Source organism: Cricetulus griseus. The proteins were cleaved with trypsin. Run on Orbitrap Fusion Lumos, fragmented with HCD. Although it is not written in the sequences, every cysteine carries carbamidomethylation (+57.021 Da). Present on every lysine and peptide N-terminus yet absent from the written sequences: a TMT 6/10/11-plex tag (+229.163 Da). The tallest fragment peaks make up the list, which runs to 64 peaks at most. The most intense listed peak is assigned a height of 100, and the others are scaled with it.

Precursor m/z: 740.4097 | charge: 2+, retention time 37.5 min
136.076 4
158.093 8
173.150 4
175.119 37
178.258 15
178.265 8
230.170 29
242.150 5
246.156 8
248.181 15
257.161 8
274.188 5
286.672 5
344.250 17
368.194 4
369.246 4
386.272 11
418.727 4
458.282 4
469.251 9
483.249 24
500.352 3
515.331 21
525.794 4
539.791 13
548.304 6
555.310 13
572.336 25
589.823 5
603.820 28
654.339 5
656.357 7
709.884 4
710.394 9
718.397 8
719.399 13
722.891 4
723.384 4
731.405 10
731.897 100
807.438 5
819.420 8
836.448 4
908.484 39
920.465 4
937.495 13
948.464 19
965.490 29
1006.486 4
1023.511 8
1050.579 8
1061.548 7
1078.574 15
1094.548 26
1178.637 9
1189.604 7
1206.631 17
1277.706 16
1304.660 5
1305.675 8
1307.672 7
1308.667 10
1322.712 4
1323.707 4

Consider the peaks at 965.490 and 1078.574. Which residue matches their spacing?
Subtraction gives 113.084, which matches the residue mass of leucine or isoleucine (L/I) (113.084).

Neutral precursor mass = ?
The m/z less the proton mass (1.00728), all multiplied by 2, is 1478.805 Da.

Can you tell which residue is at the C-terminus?
R, arginine.

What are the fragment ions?
175.119 is y1 +R | 274.188 is y2 +V | 515.331 is y4 +LQ | 807.438 is y6 +YE | 908.484 is y7 +T | 1023.511 is y8 +D | 1094.548 is y9 +A | 386.272 is b1 +R | 572.336 is b3 +AD | 836.448 is b5 +TY | 418.727 is b5^2 | 965.490 is b6 +E | 483.249 is b6^2 | 1078.574 is b7 +L | 539.791 is b7^2 | 1206.631 is b8 +Q | 603.820 is b8^2 | 158.093 is y1-NH3 | 257.161 is y2-NH3 | 1006.486 is y8-NH3 | 555.310 is b3-NH3 | 656.357 is b4-NH3 | 819.420 is b5-NH3 | 948.464 is b6-NH3 | 1061.548 is b7-NH3 | 1189.604 is b8-NH3 | 937.495 is a6 | 1050.579 is a7 | 1178.637 is a8 | 731.405 is precursor-H2O^2 | 731.897 is precursor-NH3^2 | 242.150 is int. LQ | 136.076 is Y immonium | 230.170 is whole tag

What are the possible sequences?
RADTYELQVR
How sure: 0.99

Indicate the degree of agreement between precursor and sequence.
Referenced to the computed m/z of 740.4095, the error is +0.3 ppm.

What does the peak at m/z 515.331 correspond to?
For m/z 515.331, the assignment is y4: the last 4 residues (LQVR), charge 1+.